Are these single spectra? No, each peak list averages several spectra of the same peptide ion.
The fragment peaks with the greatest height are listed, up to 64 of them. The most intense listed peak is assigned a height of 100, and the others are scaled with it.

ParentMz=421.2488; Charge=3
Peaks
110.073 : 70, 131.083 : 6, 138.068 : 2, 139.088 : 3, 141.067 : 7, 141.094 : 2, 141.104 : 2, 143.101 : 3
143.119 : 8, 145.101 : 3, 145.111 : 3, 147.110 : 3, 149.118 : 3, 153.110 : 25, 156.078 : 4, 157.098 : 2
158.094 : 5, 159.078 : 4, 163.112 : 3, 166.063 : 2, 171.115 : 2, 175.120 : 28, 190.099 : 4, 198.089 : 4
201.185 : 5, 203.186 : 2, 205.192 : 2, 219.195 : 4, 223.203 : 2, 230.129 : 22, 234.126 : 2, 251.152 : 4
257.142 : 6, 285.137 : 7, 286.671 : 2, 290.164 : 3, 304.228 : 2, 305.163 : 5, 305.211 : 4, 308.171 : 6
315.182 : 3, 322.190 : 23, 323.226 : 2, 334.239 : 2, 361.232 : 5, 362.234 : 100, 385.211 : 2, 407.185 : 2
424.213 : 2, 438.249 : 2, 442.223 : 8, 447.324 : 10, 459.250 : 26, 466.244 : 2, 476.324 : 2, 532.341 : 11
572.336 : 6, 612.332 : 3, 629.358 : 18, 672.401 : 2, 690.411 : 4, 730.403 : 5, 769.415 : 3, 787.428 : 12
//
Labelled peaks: 110.07 = immonium H, 131.08 = GT-CO internal, 141.07 = GT-H2O internal, 143.12 = IG-CO internal, 158.09 = y1-NH3, 159.08 = GT internal, 171.12 = IG internal, 175.12 = y1, 230.13 = y3 2+, 251.15 = LH internal, 257.14 = HF-CO internal, 285.14 = HF internal, 286.67 = y4 2+, 305.16 = y2-NH3, 305.21 = whole tag, 308.17 = GLH internal, 315.18 = y5 2+, 322.19 = y2, 334.24 = a1, 362.23 = b1, 385.21 = y7-H2O 2+, 442.22 = y3-NH3, 447.32 = a2, 459.25 = y3, 532.34 = b3, 572.34 = y4, 612.33 = y5-NH3, 629.36 = y5, 672.40 = b5-H2O, 690.41 = b5, 730.40 = y6, 769.42 = y7-H2O, 787.43 = y7
Matches:
  (itraq8)-GIGTGLHFR | very high, 99%
Modified residues: an iTRAQ 8-plex tag on the N-terminus
Intensity explained: 80%
Bonds covered: 8 of 8
Stretches of unproven order: none

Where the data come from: The biological material was derived from Escherichia coli. Fragment ions were generated by HCD.